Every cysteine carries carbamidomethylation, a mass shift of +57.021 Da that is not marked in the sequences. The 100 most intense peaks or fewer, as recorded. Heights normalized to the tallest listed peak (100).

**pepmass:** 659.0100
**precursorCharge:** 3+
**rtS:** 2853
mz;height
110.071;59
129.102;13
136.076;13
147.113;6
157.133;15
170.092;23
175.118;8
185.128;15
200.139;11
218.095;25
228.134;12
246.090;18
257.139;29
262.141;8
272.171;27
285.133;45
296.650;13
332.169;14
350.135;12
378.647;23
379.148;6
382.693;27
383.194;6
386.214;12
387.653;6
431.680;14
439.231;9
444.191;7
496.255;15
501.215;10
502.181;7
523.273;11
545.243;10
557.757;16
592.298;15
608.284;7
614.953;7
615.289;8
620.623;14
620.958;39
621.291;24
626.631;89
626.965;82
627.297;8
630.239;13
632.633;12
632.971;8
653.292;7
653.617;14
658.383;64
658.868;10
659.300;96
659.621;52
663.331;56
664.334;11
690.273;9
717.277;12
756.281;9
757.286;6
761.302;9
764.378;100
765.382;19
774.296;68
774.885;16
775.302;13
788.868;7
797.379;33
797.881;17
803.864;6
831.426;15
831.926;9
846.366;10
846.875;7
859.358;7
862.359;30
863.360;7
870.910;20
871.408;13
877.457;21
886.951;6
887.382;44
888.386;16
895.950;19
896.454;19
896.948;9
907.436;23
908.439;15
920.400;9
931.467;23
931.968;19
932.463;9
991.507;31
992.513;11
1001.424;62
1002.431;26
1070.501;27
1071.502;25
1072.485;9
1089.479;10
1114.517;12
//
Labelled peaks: 931.467 y17++; 896.454 y16++ 13C; 895.950 y16++; 931.968 y17++ 13C; 774.885 y14++; 831.426 y15++; 157.133 a2; 185.128 b2; 129.102 y1-H2O; 831.926 y15++ 13C; 896.948 y16++ 13C2; 932.463 y17++ 13C2; 147.113 y1; 886.951 y16-H2O++
Rank 1: IAELNSDMEIKQAEAGKK - 90%
Modified residues: none; Molecular formula: C83H143N23O30S; Error: -0.5 ppm; Cleavages seen: 5 of 17; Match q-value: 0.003; Observed mass: 1974.008 Da; Order taken from the database: N5-K17

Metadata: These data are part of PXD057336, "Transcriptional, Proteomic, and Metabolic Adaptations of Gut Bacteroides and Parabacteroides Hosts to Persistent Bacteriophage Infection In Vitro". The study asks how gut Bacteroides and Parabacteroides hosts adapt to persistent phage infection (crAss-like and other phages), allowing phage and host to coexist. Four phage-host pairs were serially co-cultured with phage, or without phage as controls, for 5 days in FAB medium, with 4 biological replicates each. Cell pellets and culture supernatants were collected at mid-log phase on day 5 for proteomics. The digestion used trypsin. Setup: Orbitrap Exploris 480, HCD.